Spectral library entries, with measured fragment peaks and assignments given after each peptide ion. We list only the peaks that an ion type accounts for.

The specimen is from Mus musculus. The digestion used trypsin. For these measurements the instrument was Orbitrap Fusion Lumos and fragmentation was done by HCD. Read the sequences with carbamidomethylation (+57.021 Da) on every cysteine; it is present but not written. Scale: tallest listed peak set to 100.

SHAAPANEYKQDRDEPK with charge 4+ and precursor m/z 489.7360
129.10 44 y1-H2O
130.09 10 y1-NH3
136.08 34 Imm-Y
147.11 17 y1
169.10 13 internal AP
197.10 14 a2
216.10 9 internal NE-CO
225.10 100 b2
226.15 13 y2-H2O
232.62 20 b5^2
244.09 9 internal NE
244.16 82 y2
296.13 42 b3
355.20 10 y3-H2O
367.17 67 b4
444.22 15 y7^2
464.23 15 b5
508.26 16 y8^2
530.59 52 y13^3
535.26 25 b6
571.59 14 b15^3
589.79 32 y9^2
645.31 12 y10-H2O^2
649.30 13 b7
654.32 16 y10^2
711.34 29 y11^2
738.35 14 y12-NH3^2
746.86 28 y12^2
778.35 15 b8
786.88 11 y13-NH3^2
795.38 19 y13^2
795.89 28 y13^2 M+1
887.42 14 y7
Confidence in the match: almost certain

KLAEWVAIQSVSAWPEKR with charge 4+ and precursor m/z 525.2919
157.13 23 internal LA-CO
159.09 32 Imm-W
175.12 19 y1
185.13 10 internal LA
216.10 9 internal QS
242.15 10 internal IQ
303.21 33 y2
358.20 12 y5^2
387.17 12 internal AEW
437.23 25 y7^2
442.27 10 b4
486.76 13 y8^2
529.31 100 y4
585.31 36 y10-H2O^2
585.80 65 y10-NH3^2
594.31 33 y10^2
600.35 10 a5
628.35 67 b5
650.85 17 y11^2
686.37 24 y12^2
715.39 42 y5
727.41 42 b6
786.43 27 y6
798.45 73 b7
873.46 74 y7
911.54 12 b8
972.53 15 y8
1059.56 30 y9
Confidence in the match: almost certain